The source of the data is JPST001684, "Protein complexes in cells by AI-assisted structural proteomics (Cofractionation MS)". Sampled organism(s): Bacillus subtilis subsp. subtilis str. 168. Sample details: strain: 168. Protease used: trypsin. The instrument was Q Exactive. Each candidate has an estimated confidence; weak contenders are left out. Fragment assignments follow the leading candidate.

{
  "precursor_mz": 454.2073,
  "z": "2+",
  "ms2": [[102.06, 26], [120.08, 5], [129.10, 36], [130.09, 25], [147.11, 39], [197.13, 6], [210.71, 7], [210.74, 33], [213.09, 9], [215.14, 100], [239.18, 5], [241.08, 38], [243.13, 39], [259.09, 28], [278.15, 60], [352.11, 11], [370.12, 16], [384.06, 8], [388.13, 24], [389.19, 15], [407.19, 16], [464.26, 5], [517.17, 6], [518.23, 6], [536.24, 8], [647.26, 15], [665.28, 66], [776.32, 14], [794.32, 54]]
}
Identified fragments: 147.11 = y1 +K, 278.15 = y2 +M, 407.19 = y3 +E, 536.24 = y4 +E, 665.28 = y5 +E, 794.32 = y6 +E, 243.13 = b2 +LE, 129.10 = y1-H2O, 130.09 = y1-NH3, 389.19 = y3-H2O, 518.23 = y4-H2O, 647.26 = y5-H2O, 776.32 = y6-H2O, 215.14 = a2, 241.08 = internal-EE-H2O, 259.09 = internal-EE, 370.12 = internal-EEE-H2O, 388.13 = internal-EEE, 102.06 = immonium E
Suggested sequence: LEEEEMK
Reliability: confident
Modified residues: none; Calculated mass: 906.4004 Da; Bonds covered: 6 of 6; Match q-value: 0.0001; Protein match: Phenylalanine--tRNA ligase alpha subunit (pheS, P17921); Observed mass: 906.400 Da; Order not shown by the fragments: none